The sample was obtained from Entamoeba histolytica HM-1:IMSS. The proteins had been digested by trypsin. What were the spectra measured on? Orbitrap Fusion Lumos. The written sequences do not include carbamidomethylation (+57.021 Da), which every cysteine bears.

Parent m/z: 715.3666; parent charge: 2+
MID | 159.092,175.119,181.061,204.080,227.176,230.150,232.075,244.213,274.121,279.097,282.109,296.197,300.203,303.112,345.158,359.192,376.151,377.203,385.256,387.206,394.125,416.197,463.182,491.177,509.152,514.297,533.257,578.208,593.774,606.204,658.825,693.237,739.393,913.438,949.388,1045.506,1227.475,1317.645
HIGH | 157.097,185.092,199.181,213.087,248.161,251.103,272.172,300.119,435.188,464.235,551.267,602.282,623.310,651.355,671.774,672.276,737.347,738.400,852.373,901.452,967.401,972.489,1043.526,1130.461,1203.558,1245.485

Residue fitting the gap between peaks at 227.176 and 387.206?
The residue matching the gap of 160.030 is cysteine (C) with carbamidomethylation, residue mass 160.031.

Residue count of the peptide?
Peptide length = 12 residues.

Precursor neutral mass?
(m/z − 1.00728) × 2 = 1428.719 Da.

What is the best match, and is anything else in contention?
ILCAAYSHELPR (confidence 99%)

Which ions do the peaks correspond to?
[(175.119, "y1"), (199.181, "a2"), (227.176, "b2"), (272.172, "y2"), (303.112, "int CAA"), (345.158, "int LCA"), (385.256, "y3"), (387.206, "b3"), (416.197, "int LCAA"), (514.297, "y4"), (593.774, "y10-NH3++"), (602.282, "y10++"), (651.355, "y5"), (658.825, "y11++"), (901.452, "y7"), (972.489, "y8"), (1043.526, "y9"), (1203.558, "y10")]
Apparently also in the isolation window: SPDYDDWSSETK, charge 2, m/z 715.29; its peaks: b2 185.092, y2 248.161, b3 300.119, y3 377.203, b4 463.182, y4 464.235, y5 551.267, b5 578.208, b6 693.237, y6 737.347, y7 852.373, y8 967.401, y9 1130.461, y10 1245.485